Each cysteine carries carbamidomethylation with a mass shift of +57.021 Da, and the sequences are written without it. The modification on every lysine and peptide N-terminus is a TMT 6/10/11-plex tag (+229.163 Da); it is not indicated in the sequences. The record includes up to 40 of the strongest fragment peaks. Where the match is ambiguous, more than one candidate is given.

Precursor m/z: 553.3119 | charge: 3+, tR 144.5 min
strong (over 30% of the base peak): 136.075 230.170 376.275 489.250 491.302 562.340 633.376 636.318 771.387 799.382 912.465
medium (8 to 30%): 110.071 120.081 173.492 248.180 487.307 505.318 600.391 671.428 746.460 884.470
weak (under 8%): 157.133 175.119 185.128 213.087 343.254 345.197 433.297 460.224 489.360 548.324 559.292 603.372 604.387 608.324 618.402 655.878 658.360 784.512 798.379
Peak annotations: immonium F at 120.081, immonium Y at 136.075, int. LA-CO at 157.133, int. LA at 185.128, intact tag at 230.170, y1 at 376.275, b3 at 489.250, y2 at 491.302, y3 at 562.340, a4 at 608.324, y4 at 633.376, b4 at 636.318, y5 at 746.460, a5 at 771.387, b5 at 799.382, a6 at 884.470, b6 at 912.465
Best hit: SGDFYILAADK, 99%
PTMs: only the fixed ones | Calculated mass: 1656.9129 Da | Intensity explained: 79% | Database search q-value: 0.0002 | Precursor neutral mass: 1656.914 Da

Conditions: Organism(s): Sus scrofa domesticus. The study asks how low cumulative doses of doxorubicin affect the myocardium of pigs with pre-existing left ventricular pressure overload from aortic banding. Sixteen pigs were split into control, doxorubicin, banding and banding plus doxorubicin groups, and the heart tissue was analysed by TMT10plex quantitative proteomics, with groups mixed within each multiplex run. Sample details: strain: Large White; material: myocardial tissue. Protein cleavage by trypsin. The instrument in this experiment was Orbitrap Fusion; ions were fragmented by HCD.